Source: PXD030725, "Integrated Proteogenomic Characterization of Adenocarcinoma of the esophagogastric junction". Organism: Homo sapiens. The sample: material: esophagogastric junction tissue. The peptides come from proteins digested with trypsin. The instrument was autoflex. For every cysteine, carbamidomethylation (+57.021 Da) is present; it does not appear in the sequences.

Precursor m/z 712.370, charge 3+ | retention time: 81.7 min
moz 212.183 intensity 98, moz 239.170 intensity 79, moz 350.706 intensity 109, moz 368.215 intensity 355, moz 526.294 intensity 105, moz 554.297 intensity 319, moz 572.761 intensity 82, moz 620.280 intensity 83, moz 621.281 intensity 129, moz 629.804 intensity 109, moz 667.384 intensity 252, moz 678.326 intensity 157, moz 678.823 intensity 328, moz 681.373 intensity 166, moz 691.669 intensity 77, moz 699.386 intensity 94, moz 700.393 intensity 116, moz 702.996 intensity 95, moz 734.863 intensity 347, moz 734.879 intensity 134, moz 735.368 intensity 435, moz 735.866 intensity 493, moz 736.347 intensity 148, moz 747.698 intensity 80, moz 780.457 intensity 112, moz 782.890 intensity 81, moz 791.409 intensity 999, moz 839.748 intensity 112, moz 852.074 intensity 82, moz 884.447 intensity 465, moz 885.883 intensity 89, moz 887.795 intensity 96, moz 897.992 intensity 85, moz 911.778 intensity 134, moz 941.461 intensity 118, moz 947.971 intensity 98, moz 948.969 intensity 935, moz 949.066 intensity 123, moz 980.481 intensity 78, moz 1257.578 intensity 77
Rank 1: (+26)-LVEWIIVQCGPDVGRPDR
Match confidence: 40%
Observed mass: 2134.088 Da
Matched peaks:
m/z 791.41: y14 2+
m/z 948.97: y16 2+
m/z 735.87: y13 2+ 2nd isotope
m/z 884.45: y15 2+
m/z 735.37: y13 2+ isotope
m/z 368.22: b3
m/z 734.86: y13 2+
m/z 554.30: b4
m/z 667.38: b5
m/z 681.37: y6-H2O
m/z 678.33: y12 2+
m/z 780.46: b6
m/z 699.39: y6
m/z 620.28: y11-NH3 2+
m/z 782.89: y14-NH3 2+